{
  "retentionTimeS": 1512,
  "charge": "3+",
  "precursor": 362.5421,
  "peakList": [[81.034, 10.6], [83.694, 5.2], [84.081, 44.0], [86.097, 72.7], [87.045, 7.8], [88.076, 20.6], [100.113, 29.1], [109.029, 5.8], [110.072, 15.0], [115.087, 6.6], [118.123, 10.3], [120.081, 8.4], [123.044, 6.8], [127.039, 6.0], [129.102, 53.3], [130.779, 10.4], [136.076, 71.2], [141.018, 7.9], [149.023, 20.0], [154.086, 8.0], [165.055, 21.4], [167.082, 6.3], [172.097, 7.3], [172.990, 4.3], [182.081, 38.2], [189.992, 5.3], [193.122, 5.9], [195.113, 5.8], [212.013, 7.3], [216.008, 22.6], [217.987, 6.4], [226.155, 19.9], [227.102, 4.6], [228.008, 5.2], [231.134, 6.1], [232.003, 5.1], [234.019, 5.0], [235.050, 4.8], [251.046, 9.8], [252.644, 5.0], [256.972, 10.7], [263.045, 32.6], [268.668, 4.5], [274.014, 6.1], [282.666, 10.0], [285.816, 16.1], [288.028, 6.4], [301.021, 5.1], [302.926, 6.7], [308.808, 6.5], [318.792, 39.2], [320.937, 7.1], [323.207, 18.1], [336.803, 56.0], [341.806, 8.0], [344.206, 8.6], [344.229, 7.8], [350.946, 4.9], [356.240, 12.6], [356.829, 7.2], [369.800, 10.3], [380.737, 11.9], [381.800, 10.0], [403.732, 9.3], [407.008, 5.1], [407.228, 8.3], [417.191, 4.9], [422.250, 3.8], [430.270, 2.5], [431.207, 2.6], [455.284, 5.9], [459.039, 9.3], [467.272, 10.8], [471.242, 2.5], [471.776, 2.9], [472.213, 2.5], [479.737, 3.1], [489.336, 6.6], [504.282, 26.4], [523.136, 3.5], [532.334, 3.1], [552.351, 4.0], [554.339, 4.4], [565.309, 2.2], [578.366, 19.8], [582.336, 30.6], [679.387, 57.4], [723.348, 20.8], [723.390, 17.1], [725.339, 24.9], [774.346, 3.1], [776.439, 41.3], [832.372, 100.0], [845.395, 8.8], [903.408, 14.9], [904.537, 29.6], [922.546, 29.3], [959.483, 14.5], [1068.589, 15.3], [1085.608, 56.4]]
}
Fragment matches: 182.08 y1 +Y; 407.23 y3 +PK; 504.28 y4 +P; 252.64 y4++; 356.24 b3 +RAK; 582.34 b5 +PE; 679.39 b6 +P; 776.44 b7 +P; 904.54 b8 +K; 565.31 b5-NH3; 282.67 b5-H2O++; 554.34 a5; 1085.61 p; 323.21 internal PPK; 84.08 K-NH3 immonium; 136.08 Y immonium
Candidates:
* RAKPEPPKY - 95%
Modified residues: none
Elemental formula: C50H80N14O13
Calculated monoisotopic mass: 1084.6029 Da
Matched intensity: 30%
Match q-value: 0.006
Source protein: Microtubule cross-linking factor 2 (MTCL2, O94964)
Position in protein: 1517-1525
Precursor neutral mass: 1084.604 Da
Order not shown by the fragments: R1-K3, P4-E5

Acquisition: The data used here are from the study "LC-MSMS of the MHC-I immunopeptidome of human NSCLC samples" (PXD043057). The biological source of the sample is Homo sapiens. Recorded for this sample: material: lung tumor tissue; clinical group: non-small cell lung carcinoma; extract: MHC class I immunoprecipitation (W6/32), eluted peptides. Digestion: none; peptides measured without protease treatment. The experiment used orbitrap as its mass spectrometer.